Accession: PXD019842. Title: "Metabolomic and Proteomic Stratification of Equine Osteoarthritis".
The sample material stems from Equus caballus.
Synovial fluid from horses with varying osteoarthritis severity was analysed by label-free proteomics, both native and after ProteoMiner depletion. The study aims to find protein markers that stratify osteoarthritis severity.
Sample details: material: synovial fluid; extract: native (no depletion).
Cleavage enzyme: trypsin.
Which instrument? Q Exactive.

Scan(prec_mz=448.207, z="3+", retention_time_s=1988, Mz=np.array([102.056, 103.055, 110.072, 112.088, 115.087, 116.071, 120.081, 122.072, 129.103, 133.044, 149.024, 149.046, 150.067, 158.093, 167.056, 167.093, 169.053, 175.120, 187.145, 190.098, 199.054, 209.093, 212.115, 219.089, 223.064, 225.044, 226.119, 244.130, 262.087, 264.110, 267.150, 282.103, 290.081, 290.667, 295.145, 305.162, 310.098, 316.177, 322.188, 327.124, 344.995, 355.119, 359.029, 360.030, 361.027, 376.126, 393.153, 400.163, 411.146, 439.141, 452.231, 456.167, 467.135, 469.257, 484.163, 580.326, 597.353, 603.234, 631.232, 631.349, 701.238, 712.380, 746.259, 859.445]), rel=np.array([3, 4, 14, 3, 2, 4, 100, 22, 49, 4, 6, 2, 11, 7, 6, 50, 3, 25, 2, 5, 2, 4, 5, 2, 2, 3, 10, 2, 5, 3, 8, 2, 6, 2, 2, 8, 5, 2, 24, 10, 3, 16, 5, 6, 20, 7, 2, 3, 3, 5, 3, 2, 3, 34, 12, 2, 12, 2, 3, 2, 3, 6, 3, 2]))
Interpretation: (cam)-HC(cam)EFDKFFR (prob. 70%) or H(cam)C(cam)EFDKFFR (prob. 20%)
Precursor neutral mass: 1341.599 Da
Ion assignments, taking the likeliest candidate: Imm-E (102.06); Imm-H (110.07); Imm-R-NH3 (112.09); Imm-F (120.08); Imm-C(cam) (133.04); y1-NH3 (158.09); a1 (167.09); y1 (175.12); DK internal (244.13); C(cam)E-CO internal (262.09); FF-CO internal (267.15); C(cam)E internal (290.08); y4-NH3²⁺ (290.67); FF internal (295.15); y2-NH3 (305.16); y2 (322.19); a2 (327.12); b2 (355.12); y3-NH3 (452.23); a3 (456.17); y3 (469.26); b3 (484.16); y4-NH3 (580.33); y4 (597.35); a4 (603.23); b4 (631.23); y5 (712.38); b5 (746.26); y6 (859.45)